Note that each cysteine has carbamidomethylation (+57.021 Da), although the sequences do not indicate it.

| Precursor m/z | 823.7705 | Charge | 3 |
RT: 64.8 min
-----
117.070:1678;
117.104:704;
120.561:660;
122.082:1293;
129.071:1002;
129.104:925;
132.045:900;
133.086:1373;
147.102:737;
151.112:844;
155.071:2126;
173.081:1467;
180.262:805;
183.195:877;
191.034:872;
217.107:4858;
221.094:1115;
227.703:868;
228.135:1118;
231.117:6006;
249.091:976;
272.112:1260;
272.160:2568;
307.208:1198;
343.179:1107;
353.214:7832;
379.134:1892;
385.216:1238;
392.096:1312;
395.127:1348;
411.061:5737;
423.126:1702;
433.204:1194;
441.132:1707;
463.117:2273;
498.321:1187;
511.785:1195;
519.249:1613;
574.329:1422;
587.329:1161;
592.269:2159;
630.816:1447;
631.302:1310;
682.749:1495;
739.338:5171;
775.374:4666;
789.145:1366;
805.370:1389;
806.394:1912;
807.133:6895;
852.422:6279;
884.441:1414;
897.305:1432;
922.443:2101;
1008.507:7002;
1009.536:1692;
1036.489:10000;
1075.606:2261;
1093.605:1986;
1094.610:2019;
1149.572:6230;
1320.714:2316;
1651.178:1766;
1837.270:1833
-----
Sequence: SAIILHLSNGSVQINFFQDHTK
Certainty: 0.90
Modified residues: none; Elemental formula: C111H173N31O33; Precursor error: +3.4 ppm; Share of listed intensity explained: 31%; Cleavages seen: 8 of 21; Protein: Serine/threonine-protein kinase PLK1 (PLK1, P53350); Organism: Homo sapiens; Residues whose order the peaks leave open: S1-I3, H6-S11, V12-Q13, F17-D19, H20-K22
Marked peaks: 129.10 [y1-H2O], 272.16 [b3], 385.22 [y3], 498.32 [b5], 630.82 [y10-NH3 2+], 775.37 [y6], 852.42 [y15-H2O 2+], 922.44 [y7], 1036.49 [y8], 1075.61 [b11-H2O], 1093.61 [b11], 1094.61 [b11 isotope], 1149.57 [y9], 1320.71 [b13]

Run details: Taxonomy: Homo sapiens. Digestion protease: trypsin. Fragmentation was carried out by HCD.